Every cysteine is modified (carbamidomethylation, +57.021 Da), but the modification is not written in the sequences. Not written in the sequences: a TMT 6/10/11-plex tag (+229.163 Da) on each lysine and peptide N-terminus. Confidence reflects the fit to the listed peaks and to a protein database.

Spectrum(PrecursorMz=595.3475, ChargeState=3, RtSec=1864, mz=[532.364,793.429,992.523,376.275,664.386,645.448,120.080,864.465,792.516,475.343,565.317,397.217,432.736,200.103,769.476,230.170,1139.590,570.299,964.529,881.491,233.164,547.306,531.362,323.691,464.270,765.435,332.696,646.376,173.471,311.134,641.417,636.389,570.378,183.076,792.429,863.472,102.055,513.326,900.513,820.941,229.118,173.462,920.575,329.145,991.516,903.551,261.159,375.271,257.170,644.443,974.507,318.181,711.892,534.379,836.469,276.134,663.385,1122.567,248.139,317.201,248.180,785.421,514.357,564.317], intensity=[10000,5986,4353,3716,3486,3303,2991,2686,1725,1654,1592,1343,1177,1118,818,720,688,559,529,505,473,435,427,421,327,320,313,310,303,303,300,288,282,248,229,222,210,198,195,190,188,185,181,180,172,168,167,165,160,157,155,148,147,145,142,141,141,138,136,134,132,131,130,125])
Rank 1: SFTVEAQFLGVK - secure
Molecular formula: C78[13C]8H136N16[15N]2O22
Theoretical neutral mass: 1783.0286 Da
Matched intensity: 84%
Bonds covered: 11 of 11
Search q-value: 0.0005
From protein: Actin cytoskeleton-regulatory complex protein SLA1 (CTHT_0003190, G0RZJ6)
Position in protein: 600-611
Matched peaks:
- y1 +K, 376.275
- y2 +V, 475.343
- y3 +G, 532.364
- y4 +L, 645.448
- y5 +F, 792.516
- y6 +Q, 920.575
- b1 +S, 317.201
- b2 +F, 464.270
- b3 +T, 565.317
- b4 +V, 664.386
- b5 +E, 793.429
- b6 +A, 864.465
- b7 +Q, 992.523
- b8 +F, 1139.590
- y3-H2O, 514.357
- y6-NH3, 903.551
- b3-H2O, 547.306
- b4-H2O, 646.376
- b7-H2O, 974.507
- b8-NH3, 1122.567
- a4, 636.389
- a5, 765.435
- a6, 836.469
- a7, 964.529
- int(AQ), 200.103
- int(VE), 229.118
- int(FL-CO), 233.164
- int(QF-CO), 248.139
- int(FL), 261.159
- int(QF), 276.134
- int(EAQ-H2O), 311.134
- int(FLG), 318.181
- int(EAQ), 329.145
- imm(E), 102.055
- imm(F), 120.080
- intact tag, 230.170

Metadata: Material from Thermochaetoides thermophila was analysed. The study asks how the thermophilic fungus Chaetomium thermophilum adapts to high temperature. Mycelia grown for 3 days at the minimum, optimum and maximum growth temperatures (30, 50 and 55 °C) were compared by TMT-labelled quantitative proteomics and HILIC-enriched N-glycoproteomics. Enzymatic digestion was performed using trypsin. Instrument = Q Exactive Plus; fragmentation = HCD.